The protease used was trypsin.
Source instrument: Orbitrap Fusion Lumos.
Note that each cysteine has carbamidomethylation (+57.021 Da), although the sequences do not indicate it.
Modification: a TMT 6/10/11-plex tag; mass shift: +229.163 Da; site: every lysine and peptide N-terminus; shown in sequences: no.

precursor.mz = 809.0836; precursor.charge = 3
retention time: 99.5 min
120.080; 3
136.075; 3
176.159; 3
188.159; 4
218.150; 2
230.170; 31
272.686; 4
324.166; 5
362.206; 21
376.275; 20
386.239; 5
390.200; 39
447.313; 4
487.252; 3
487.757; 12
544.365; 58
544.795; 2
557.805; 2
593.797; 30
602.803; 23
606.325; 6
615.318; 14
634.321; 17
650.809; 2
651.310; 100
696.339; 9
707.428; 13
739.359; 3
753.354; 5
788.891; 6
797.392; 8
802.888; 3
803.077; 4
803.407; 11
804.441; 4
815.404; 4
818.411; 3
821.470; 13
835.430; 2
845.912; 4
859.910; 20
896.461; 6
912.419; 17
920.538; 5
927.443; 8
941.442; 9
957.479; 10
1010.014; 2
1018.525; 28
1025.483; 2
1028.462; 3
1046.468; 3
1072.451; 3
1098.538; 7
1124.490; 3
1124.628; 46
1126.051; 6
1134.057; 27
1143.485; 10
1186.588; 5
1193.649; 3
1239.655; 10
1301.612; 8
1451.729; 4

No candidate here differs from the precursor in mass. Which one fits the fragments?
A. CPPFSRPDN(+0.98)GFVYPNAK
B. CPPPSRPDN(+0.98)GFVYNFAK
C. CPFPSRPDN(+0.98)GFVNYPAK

C. Per candidate, the matched b and y ions number 19 for A, 6 for B and 26 for C.

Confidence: firm
What each peak is: Imm-F at 120.080, Imm-Y at 136.075, intact tag at 230.170, y3^2+ at 272.686, a1 at 362.206, y1 at 376.275, b1 at 390.200, y2 at 447.313, b2 at 487.252, b6^2+ at 487.757, y3 at 544.365, b8^2+ at 593.797, a3 at 606.325, b3 at 634.321, b9^2+ at 651.310, y4 at 707.428, b11^2+ at 753.354, b12^2+ at 802.888, parent-H2O^3+ at 803.077, parent-NH3^3+ at 803.407, y5-NH3 at 804.441, b5 at 818.411, y5 at 821.470, b13^2+ at 859.910, y14^2+ at 896.461, y6 at 920.538, b14^2+ at 941.442, b6-NH3 at 957.479, y16-NH3^2+ at 1010.014, y16^2+ at 1018.525, b16^2+ at 1025.483, y8 at 1124.628, b8 at 1186.588, y9 at 1239.655, b9 at 1301.612, y11 at 1451.729